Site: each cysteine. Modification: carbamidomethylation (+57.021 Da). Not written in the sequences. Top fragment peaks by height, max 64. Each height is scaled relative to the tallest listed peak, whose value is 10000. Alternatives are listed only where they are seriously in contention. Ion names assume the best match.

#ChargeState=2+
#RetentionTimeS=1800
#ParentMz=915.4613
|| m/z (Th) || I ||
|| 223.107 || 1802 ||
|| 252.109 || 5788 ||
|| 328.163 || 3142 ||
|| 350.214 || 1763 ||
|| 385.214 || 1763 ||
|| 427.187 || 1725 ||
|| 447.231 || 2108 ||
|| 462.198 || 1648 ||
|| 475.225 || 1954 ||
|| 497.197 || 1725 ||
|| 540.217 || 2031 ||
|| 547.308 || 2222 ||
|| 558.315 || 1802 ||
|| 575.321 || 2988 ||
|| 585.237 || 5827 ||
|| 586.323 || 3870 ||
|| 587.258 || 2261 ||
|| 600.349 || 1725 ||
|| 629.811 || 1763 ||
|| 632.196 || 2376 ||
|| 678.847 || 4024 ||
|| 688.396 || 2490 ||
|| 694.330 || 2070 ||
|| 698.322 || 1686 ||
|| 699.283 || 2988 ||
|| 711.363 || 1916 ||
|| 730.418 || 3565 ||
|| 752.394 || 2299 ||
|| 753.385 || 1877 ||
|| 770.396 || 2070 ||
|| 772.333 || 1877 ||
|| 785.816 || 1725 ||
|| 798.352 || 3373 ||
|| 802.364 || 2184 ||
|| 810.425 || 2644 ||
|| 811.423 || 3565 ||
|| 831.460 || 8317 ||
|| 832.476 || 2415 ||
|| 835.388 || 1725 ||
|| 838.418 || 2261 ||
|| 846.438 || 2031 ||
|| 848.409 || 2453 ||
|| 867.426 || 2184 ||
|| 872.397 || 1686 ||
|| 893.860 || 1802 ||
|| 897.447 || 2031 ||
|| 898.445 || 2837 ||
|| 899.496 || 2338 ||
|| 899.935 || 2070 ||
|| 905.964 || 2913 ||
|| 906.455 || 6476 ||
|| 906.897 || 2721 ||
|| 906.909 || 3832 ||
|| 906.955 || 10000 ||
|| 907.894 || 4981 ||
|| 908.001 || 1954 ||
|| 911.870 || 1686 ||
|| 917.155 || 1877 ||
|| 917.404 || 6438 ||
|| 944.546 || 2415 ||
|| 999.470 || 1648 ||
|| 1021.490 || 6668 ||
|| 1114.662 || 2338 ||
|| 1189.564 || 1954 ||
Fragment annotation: y8 at 730.418, y9 at 831.460, y10 at 944.546, y17^2 at 846.438, b2 at 252.109, b5 at 585.237, b6 at 699.283, b7 at 798.352, precursor-H2O^2 at 905.964, precursor-NH3^2 at 906.455, precursor-NH3^2+i at 906.955
Rank 1: HNFGENVSLTGVAGGTIR via the M+1 peak - 45%

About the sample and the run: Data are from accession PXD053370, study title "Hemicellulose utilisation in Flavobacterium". Species: Flavobacterium sp. F52. Cultures harvested at mid-late growth, lysed by boiling in LDS buffer, single SDS-PAGE gel band excised, reduced/alkylated, trypsin digested; nanoLC-ESI-MS/MS on Orbitrap Fusion, 60 min gradient, 25 cm column; MaxQuant LFQ. Sample details: strain: DSM2064 (UW101); material: whole cells; medium: minimal A medium with xyloglucan. Proteins were subjected to digestion with trypsin. Instrument: Orbitrap Fusion.